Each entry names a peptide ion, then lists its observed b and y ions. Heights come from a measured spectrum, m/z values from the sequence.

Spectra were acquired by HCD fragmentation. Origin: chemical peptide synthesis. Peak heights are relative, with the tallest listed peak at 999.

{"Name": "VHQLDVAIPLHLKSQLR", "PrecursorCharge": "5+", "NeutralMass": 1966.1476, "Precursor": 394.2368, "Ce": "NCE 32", "mz_values": [175.119, 237.135, 252.150, 288.203, 294.515, 297.156, 364.561, 365.193, 416.262, 441.269, 446.263, 478.277, 497.811, 503.294, 546.338, 593.304, 602.880, 631.389, 638.398, 692.373, 744.473, 881.532, 994.616, 1091.668], "intensity_values": [220, 569, 20, 60, 50, 60, 310, 579, 20, 889, 20, 160, 200, 340, 999, 330, 90, 529, 20, 30, 559, 210, 50, 40], "assignment": ["y1", "b2", "y4^2", "y2", "y7^3", "b5^2", "y9^3", "b3", "y3", "y7^2", "b12^3", "b4", "y8^2", "y4", "y9^2", "b5", "y10^2", "y5", "y11^2", "b6", "y6", "y7", "y8", "y9"]}

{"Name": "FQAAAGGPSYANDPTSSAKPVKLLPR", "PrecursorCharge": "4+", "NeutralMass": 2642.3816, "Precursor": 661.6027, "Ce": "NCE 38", "mz_values": [175.119, 272.172, 276.134, 347.171, 385.256, 411.782, 418.208, 465.289, 475.829, 489.246, 498.340, 546.267, 554.864, 598.380, 603.289, 626.435, 648.904, 697.430, 725.503, 754.943, 787.373, 811.965, 822.556, 847.483, 929.015, 950.651, 1021.688, 1108.720, 1195.752, 1393.853], "intensity_values": [140, 140, 390, 200, 90, 30, 80, 40, 40, 70, 130, 40, 60, 160, 130, 110, 100, 669, 60, 90, 40, 110, 999, 100, 50, 130, 100, 100, 100, 80], "assignment": ["y1", "y2", "b2", "b3", "y3", "y7^2", "b4", "y13^3", "y8^2", "b5", "y4", "b6", "y10^2", "y11^2", "b7", "y5", "y12^2", "y13^2", "y6", "y14^2", "b9", "y15^2", "y7", "y16^2", "y17^2", "y8", "y9", "y10", "y11", "y13"]}

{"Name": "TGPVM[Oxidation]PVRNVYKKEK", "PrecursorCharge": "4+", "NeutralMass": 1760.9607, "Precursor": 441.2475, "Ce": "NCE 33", "mz_values": [147.113, 159.076, 202.629, 256.129, 276.155, 348.208, 355.198, 404.250, 420.919, 469.931, 502.954, 532.345, 532.814, 535.304, 554.312, 582.348, 630.875, 695.409, 704.392, 753.927, 908.520], "intensity_values": [140, 420, 10, 20, 230, 20, 30, 210, 90, 110, 90, 100, 40, 400, 100, 30, 999, 110, 420, 230, 10], "assignment": ["y1", "b2", "y3^2", "b3", "y2", "y5^2", "b4", "y3", "y10^3", "y11^3", "y12^3", "y4", "y8^2", "y13^3", "y14^3", "y9^2", "y10^2", "y5", "y11^2", "y12^2", "y7"]}

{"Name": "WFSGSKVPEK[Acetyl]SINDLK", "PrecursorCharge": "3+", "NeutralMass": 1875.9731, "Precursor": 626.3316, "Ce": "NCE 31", "mz_values": [147.113, 260.197, 334.155, 375.224, 421.187, 430.248, 489.267, 543.295, 592.830, 602.351, 656.877, 689.383, 700.393, 728.904, 772.420, 792.404, 845.954, 859.488, 865.941, 988.531, 1018.499, 1085.584, 1184.652], "intensity_values": [90, 200, 70, 20, 10, 10, 80, 210, 10, 40, 10, 140, 20, 70, 400, 30, 250, 110, 10, 40, 10, 999, 130], "assignment": ["y1", "y2", "b2", "y3", "b3", "y7^2", "y4", "y9^2", "y10^2", "y5", "y11^2", "y6", "y12^2", "y13^2", "y14^2", "b7", "y15^2", "y7", "b15^2", "y8", "b9", "y9", "y10"]}

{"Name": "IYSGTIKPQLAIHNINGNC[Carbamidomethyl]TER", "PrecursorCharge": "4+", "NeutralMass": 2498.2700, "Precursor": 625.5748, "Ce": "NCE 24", "mz_values": [277.155, 364.187, 607.770, 660.014, 693.697, 712.704, 736.304, 741.715, 796.069, 850.347, 868.928, 963.431, 1077.474], "intensity_values": [160, 20, 20, 10, 20, 90, 10, 999, 220, 40, 50, 10, 20], "assignment": ["b2", "b3", "y10^2", "y17^3", "y18^3", "y19^3", "y6", "y20^3", "y21^3", "y7", "y15^2", "y8", "y9"]}

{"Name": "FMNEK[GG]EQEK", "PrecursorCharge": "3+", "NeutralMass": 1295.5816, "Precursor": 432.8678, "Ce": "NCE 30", "mz_values": [147.113, 276.155, 279.116, 388.201, 393.159, 404.214, 452.722, 509.744, 533.257, 575.264, 775.394, 904.437, 1018.480], "intensity_values": [619, 330, 360, 120, 110, 240, 400, 420, 999, 200, 480, 450, 120], "assignment": ["y1", "y2", "b2", "y5^2", "b3", "y3", "y6^2", "y7^2", "y4", "y8^2", "y5", "y6", "y7"]}

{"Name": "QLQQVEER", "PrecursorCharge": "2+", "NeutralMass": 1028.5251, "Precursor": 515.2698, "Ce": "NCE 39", "mz_values": [175.119, 242.150, 304.162, 370.208, 433.204, 532.273, 660.331, 788.390, 901.474], "intensity_values": [999, 226, 642, 155, 809, 916, 809, 975, 178], "assignment": ["y1", "b2", "y2", "b3", "y3", "y4", "y5", "y6", "y7"]}

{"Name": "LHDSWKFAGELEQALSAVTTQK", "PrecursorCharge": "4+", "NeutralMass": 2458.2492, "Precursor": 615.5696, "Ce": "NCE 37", "mz_values": [147.113, 251.150, 275.171, 366.177, 376.219, 453.209, 477.267, 576.335, 586.280, 639.289, 642.822, 647.372, 707.344, 734.404, 767.383, 771.373, 806.891, 847.488, 914.452, 918.525, 985.489, 1042.510, 1171.553, 1284.637, 1413.680], "intensity_values": [130, 619, 150, 180, 320, 100, 579, 390, 300, 140, 290, 350, 290, 999, 60, 180, 100, 160, 40, 90, 100, 40, 160, 70, 70], "assignment": ["y1", "b2", "y2", "b3", "y3", "b4", "y4", "y5", "b10^2", "b5", "b11^2", "y6", "b12^2", "y7", "b6", "b13^2", "b14^2", "y8", "b7", "y9", "b8", "b9", "b10", "b11", "b12"]}

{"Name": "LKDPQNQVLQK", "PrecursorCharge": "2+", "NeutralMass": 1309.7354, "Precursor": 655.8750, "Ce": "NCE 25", "mz_values": [147.113, 242.186, 275.171, 357.213, 388.255, 477.772, 487.324, 518.793, 535.285, 582.325, 582.822, 599.333, 615.382, 696.367, 729.425, 824.426, 857.484, 923.495, 954.537, 1036.579, 1069.564, 1164.637], "intensity_values": [130, 529, 130, 739, 120, 210, 70, 30, 170, 30, 40, 260, 50, 20, 80, 40, 30, 100, 999, 130, 859, 100], "assignment": ["y1", "b2", "y2", "b3", "y3", "y8^2", "y4", "b9^2", "y9^2", "b5", "b10^2", "y10^2", "y5", "b6", "y6", "b7", "y7", "b8", "y8", "b9", "y9", "b10"]}

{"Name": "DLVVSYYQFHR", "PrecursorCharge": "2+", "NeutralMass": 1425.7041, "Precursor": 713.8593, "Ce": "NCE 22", "mz_values": [175.119, 229.118, 312.178, 328.187, 427.255, 457.219, 459.246, 500.735, 514.287, 550.270, 587.305, 599.804, 656.346, 677.350, 750.368, 840.414, 913.432, 1000.464, 1099.532, 1115.541, 1198.600, 1252.600], "intensity_values": [120, 579, 130, 999, 300, 10, 130, 150, 100, 639, 140, 589, 100, 30, 340, 40, 280, 949, 619, 30, 80, 60], "assignment": ["y1", "b2", "y2", "b3", "b4", "y6^2", "y3", "y7^2", "b5", "y8^2", "y4", "y9^2", "y10^2", "b6", "y5", "b7", "y6", "y7", "y8", "b9", "y9", "b10"]}

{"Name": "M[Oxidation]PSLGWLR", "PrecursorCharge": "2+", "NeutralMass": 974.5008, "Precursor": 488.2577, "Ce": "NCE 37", "mz_values": [175.119, 245.095, 288.203, 332.127, 414.740, 474.282, 531.304, 644.388, 731.420, 828.473], "intensity_values": [509, 200, 330, 50, 90, 170, 999, 440, 649, 470], "assignment": ["y1", "b2", "y2", "b3", "y7^2", "y3", "y4", "y5", "y6", "y7"]}

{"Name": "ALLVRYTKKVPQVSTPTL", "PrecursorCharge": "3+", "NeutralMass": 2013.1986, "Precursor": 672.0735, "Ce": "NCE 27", "mz_values": [132.102, 185.128, 233.150, 298.213, 330.202, 431.250, 537.345, 586.879, 635.406, 699.435, 716.445, 748.969, 792.485, 817.493, 842.462, 843.009, 891.535, 915.546, 942.059, 945.588, 1073.683, 1172.751], "intensity_values": [260, 80, 100, 30, 539, 40, 70, 240, 20, 90, 10, 220, 140, 30, 30, 999, 20, 30, 340, 70, 20, 90], "assignment": ["y1", "b2", "y2", "b3", "y3", "y4", "b9^2", "b10^2", "b11^2", "b12^2", "b6", "b13^2", "b14^2", "b7", "y8", "b15^2", "b16^2", "y16^2", "b17^2", "b8", "b9", "b10"]}